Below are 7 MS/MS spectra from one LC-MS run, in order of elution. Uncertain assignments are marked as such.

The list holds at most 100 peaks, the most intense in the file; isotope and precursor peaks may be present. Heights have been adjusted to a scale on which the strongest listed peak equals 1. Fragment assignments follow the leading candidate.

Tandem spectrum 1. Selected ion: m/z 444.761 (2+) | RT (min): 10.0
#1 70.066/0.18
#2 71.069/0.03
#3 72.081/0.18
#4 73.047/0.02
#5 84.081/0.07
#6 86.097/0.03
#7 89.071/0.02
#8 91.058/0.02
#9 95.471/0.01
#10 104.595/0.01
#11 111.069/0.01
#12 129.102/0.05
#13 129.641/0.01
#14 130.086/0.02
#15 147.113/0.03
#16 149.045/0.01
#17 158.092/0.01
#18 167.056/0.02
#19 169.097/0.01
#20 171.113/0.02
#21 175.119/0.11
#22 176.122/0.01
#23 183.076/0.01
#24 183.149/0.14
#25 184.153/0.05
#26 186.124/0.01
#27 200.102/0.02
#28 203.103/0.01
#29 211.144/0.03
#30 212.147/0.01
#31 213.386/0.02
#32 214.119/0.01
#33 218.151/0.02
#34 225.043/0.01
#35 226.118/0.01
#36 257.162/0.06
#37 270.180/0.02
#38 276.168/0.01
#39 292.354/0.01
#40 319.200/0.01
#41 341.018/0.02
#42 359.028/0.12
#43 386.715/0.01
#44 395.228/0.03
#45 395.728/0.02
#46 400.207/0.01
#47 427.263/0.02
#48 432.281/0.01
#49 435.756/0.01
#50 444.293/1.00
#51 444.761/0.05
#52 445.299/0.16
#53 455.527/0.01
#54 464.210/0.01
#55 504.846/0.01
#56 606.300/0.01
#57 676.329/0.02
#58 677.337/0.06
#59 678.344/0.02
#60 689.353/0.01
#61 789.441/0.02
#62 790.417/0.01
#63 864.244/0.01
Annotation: 72.081 imm(V), 84.081 imm(K-NH3), 86.097 imm(L/I), 129.102 y1-H2O, 130.086 y1-NH3, 147.113 y1, 186.124 a2, 214.119 b2, 218.151 y2, 319.200 y3, 386.715 y7-NH3^2, 395.228 y7^2, 395.728 y7^2 isotope, 432.281 y4, 435.756 precursor-H2O^2, 444.761 precursor^2, 789.441 y7
Sequence: VNDKLTAK
How sure: moderate, 80%
Lower-ranked matches: VLDKNTAK (very low, 5%)
Another sequence also explains some of the peaks.

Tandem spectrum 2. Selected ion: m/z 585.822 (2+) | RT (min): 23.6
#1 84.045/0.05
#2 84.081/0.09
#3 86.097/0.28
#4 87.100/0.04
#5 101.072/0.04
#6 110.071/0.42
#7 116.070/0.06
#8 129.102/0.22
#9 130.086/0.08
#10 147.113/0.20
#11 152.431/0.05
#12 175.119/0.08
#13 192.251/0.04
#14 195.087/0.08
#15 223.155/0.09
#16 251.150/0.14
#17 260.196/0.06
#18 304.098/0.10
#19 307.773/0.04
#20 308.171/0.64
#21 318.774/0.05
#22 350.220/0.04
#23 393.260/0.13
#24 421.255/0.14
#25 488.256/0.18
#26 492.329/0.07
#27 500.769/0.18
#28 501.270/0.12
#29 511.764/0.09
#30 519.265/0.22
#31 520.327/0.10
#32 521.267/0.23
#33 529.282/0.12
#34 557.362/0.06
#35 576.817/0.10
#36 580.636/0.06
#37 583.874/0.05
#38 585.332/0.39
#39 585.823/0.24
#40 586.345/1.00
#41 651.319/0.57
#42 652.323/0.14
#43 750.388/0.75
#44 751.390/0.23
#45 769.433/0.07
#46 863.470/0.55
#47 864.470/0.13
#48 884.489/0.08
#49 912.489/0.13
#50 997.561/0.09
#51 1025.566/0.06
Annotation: 86.097 imm(L/I), 87.100 imm(L/I) isotope, 110.071 imm(H), 175.119 y1, 195.087 internal GH, 223.155 internal HL-CO, 251.150 internal HL, 308.171 b3, 350.220 internal HLV, 393.260 a4, 421.255 b4, 488.256 y5, 492.329 a5, 500.769 y9^2, 501.270 y9^2 isotope, 520.327 b5, 529.282 y10^2, 576.817 precursor-H2O^2, 585.823 precursor^2, 651.319 y6, 652.323 y6 isotope, 750.388 y7, 751.390 y7 isotope, 863.470 y8, 864.470 y8 isotope
Sequence: IGHLVYAGNAR
How sure: very high, 99%
Lower-ranked matches: nothing close
Modified residues: none; Share of listed intensity explained: 60%

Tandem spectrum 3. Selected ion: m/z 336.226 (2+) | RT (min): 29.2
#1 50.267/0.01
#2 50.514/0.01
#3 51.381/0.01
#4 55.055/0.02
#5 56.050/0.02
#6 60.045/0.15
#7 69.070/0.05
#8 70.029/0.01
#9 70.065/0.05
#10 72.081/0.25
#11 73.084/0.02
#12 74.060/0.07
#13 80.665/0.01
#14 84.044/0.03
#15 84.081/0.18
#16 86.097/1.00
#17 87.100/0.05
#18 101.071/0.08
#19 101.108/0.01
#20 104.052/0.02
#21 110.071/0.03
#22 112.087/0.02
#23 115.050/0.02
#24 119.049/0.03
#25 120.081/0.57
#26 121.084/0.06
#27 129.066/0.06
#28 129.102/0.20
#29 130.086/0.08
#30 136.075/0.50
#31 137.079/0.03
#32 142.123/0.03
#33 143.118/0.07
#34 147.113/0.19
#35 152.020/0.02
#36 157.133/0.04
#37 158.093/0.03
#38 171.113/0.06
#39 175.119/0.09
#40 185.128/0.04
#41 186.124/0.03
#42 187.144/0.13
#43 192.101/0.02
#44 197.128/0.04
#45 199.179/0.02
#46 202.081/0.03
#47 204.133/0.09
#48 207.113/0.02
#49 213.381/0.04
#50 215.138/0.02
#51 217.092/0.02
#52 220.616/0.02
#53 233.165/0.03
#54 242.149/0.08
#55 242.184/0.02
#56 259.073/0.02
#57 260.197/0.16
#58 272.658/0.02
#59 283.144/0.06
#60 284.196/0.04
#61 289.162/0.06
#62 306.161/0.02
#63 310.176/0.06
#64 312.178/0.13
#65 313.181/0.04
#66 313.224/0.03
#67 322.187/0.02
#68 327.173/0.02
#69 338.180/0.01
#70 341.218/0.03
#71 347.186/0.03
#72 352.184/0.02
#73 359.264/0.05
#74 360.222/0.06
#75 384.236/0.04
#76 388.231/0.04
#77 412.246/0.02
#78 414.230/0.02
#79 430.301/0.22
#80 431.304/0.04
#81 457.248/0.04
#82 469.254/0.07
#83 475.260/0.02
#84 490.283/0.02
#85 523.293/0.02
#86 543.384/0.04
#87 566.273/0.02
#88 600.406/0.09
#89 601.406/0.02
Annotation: 72.081 imm(V), 73.084 imm(V) isotope, 84.081 imm(K-NH3), 86.097 imm(L/I), 87.100 imm(L/I) isotope, 101.071 a2, 101.108 imm(K), 129.066 b2, 129.102 y1-H2O, 130.086 y1-NH3, 147.113 y1, 242.149 b3, 242.184 y2-H2O, 260.197 y2, 284.196 internal IAV, 341.218 internal GIAV, 359.264 y3, 430.301 y4, 431.304 y4 isotope, 543.384 y5, 600.406 y6, 601.406 y6 isotope
Sequence: AGIAVLK
How sure: high, 95%
Lower-ranked matches: nothing close
Modified residues: none; Share of listed intensity explained: 46%

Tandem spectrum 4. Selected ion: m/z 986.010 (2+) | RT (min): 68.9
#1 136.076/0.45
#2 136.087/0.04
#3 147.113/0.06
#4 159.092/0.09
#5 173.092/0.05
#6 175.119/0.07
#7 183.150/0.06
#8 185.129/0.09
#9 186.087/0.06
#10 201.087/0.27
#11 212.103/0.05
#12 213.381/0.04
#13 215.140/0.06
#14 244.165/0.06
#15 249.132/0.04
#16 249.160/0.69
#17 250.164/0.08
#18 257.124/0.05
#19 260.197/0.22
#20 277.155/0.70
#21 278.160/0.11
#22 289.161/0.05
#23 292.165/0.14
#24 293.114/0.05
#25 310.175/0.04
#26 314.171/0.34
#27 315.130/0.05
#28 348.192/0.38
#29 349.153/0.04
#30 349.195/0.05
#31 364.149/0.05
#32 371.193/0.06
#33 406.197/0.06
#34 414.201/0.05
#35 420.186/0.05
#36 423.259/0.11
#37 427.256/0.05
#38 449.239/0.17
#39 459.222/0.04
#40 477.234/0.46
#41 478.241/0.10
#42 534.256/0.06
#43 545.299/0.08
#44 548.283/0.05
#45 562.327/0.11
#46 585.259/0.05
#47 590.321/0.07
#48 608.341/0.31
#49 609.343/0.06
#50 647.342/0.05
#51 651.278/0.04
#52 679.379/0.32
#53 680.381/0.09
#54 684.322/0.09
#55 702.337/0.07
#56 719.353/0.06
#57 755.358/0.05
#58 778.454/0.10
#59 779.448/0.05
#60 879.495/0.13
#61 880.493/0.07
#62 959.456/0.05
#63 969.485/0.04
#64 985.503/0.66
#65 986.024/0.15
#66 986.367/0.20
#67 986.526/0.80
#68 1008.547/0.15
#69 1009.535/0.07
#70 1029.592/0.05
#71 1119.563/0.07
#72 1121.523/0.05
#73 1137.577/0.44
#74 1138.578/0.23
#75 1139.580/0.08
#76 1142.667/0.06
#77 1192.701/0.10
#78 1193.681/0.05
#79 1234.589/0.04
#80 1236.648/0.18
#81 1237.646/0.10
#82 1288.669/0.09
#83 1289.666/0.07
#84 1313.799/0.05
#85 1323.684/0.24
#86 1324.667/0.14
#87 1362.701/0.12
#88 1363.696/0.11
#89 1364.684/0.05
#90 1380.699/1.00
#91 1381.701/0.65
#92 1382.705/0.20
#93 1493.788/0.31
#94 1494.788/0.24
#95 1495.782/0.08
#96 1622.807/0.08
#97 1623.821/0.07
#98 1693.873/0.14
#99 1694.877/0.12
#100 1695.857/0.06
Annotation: 136.076 imm(Y), 173.092 internal AE-CO, 185.129 internal LA, 186.087 internal GQ, 201.087 internal AE, 249.160 a2, 250.164 a2 isotope, 257.124 internal AGQ, 260.197 y2, 277.155 b2, 278.160 b2 isotope, 292.165 internal YK, 314.171 internal LAE, 348.192 b3, 349.153 internal GQY, 349.195 b3 isotope, 371.193 internal AEIG, 420.186 internal AGQY, 423.259 y3, 427.256 internal LAEI, 449.239 a4, 459.222 b4-H2O, 477.234 b4, 478.241 b4 isotope, 562.327 a5, 590.321 b5, 608.341 y5, 609.343 y5 isotope, 647.342 b6, 679.379 y6, 680.381 y6 isotope, 778.454 y7, 879.495 y8, 880.493 y8 isotope, 1008.547 y9, 1119.563 y10-H2O, 1137.577 y10, 1138.578 y10 isotope, 1139.580 y10 2nd isotope, 1236.648 y11, 1237.646 y11 isotope, 1323.684 y12, 1380.699 y13, 1381.701 y13 isotope, 1382.705 y13 2nd isotope, 1493.788 y14, 1494.788 y14 isotope, 1495.782 y14 2nd isotope, 1693.873 y16, 1694.877 y16 isotope
Sequence: YLAEIGSVEETVAGQYKI as its M+1 isotope
How sure: high, 90%
Lower-ranked matches: nothing close
Modified residues: none; Share of listed intensity explained: 69%

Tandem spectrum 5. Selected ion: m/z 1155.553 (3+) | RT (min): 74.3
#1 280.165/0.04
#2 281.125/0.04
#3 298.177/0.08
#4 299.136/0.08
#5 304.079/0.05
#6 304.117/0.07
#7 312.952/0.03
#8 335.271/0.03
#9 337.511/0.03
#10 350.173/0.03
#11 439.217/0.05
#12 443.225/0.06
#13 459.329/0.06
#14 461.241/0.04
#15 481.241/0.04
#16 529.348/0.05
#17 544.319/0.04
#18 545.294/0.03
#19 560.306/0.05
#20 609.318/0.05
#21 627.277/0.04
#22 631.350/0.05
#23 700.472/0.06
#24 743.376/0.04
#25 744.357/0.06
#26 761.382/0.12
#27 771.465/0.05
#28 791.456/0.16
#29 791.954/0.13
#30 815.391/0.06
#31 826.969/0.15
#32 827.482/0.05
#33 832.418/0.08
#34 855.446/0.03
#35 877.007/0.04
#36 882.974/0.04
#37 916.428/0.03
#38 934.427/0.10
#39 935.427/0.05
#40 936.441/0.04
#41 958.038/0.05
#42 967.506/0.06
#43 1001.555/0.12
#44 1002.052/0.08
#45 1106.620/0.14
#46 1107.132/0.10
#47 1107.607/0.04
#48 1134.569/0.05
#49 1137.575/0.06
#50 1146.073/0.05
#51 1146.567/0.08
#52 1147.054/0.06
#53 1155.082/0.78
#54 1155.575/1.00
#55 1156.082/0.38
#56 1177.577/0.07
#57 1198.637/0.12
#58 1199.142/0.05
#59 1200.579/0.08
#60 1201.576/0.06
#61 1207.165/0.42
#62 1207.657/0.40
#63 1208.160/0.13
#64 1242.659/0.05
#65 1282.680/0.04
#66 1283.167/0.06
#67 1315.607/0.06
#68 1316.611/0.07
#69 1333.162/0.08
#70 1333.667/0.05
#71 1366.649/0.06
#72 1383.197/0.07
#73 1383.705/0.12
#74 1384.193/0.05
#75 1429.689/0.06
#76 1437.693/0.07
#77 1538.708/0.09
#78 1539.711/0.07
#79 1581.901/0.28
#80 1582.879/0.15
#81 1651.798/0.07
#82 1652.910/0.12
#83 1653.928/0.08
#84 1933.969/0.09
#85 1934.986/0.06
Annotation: -
Sequence: unknown

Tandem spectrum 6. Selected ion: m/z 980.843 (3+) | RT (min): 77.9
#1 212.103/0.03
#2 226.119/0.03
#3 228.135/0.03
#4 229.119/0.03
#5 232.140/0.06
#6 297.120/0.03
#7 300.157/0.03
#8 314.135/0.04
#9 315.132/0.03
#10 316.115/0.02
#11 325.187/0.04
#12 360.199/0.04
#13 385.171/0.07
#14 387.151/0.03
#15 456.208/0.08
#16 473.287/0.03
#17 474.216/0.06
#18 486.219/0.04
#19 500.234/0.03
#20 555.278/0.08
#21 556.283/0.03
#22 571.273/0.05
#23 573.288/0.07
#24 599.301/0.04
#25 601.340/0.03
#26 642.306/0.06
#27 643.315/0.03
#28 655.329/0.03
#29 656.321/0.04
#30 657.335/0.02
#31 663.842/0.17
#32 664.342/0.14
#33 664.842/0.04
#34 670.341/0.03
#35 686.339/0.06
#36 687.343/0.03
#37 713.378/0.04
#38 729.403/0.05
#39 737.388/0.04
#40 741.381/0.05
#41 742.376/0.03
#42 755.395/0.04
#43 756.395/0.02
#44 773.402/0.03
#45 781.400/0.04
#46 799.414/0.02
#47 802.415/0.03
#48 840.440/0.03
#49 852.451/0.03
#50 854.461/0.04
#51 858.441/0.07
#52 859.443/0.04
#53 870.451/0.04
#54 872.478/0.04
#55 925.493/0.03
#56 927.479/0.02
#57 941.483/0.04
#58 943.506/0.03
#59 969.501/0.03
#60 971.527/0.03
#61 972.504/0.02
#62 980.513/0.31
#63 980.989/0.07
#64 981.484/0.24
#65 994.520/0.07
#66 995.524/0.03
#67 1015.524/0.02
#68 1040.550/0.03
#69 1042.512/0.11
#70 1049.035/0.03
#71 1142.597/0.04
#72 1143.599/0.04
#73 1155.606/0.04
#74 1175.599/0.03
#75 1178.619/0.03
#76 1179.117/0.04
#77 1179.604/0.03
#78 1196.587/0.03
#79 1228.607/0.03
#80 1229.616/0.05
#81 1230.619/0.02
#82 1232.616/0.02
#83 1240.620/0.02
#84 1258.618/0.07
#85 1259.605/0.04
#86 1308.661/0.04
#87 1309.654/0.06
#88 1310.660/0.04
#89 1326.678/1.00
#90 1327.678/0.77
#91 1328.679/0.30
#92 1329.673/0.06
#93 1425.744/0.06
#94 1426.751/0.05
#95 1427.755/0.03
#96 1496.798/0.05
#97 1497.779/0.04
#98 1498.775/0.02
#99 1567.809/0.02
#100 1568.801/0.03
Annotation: 228.135 b3, 486.219 b5, 657.335 b13^2, 741.381 b7, 969.501 y16-H2O^2, 971.527 y7, 1040.550 b19-H2O^2, 1143.599 b11, 1178.619 y19^2, 1179.117 y19^2 isotope
Sequence: AVGEEVRPFSAVAYFFAKKIYEQYK
How sure: very low, 30%
Lower-ranked matches: nothing close

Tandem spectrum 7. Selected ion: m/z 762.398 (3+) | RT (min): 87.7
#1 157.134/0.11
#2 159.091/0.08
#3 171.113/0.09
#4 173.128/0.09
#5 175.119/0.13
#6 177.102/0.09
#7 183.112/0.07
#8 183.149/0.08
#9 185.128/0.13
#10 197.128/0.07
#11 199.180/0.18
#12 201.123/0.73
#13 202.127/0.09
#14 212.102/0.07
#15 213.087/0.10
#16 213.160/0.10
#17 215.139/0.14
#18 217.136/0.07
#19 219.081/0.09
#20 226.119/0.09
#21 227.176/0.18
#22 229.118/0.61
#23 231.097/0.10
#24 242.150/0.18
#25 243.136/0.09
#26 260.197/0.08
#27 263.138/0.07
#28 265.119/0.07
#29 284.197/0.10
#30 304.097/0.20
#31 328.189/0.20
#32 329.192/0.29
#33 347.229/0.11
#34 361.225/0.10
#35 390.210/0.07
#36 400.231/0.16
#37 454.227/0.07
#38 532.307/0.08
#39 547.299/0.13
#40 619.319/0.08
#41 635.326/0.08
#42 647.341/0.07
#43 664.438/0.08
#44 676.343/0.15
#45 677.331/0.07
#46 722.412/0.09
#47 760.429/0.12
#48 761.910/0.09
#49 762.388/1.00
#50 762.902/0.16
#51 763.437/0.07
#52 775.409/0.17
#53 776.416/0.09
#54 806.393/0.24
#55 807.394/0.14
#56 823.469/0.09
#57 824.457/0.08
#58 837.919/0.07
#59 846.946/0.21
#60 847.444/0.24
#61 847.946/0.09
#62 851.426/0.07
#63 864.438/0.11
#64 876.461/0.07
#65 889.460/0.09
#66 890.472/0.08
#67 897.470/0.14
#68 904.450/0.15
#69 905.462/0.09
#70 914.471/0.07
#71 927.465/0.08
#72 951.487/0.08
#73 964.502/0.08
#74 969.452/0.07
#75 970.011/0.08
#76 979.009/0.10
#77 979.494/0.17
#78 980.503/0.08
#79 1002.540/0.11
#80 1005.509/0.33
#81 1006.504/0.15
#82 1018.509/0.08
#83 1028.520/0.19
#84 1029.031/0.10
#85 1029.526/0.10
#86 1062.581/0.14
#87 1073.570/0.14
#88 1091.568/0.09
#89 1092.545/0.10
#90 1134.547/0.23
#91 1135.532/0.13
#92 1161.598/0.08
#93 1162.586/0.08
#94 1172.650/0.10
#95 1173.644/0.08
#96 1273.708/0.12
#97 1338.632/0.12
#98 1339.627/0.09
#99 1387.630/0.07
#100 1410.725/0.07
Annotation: -
Sequence: no confident match

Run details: Sample organism: Maribacter sp. MAR_2009_72. Sample conditions: strain: MAR_2009_72 (DSM 29384); material: cells; medium: HaHa_100V with 0.3 g/L casamino acids; treatment: galactose; dose: 2 g/L; time: harvest at OD600 0.25. Peptides were produced with trypsin as the protease. Instrument: Q Exactive HF (fragmentation by HCD).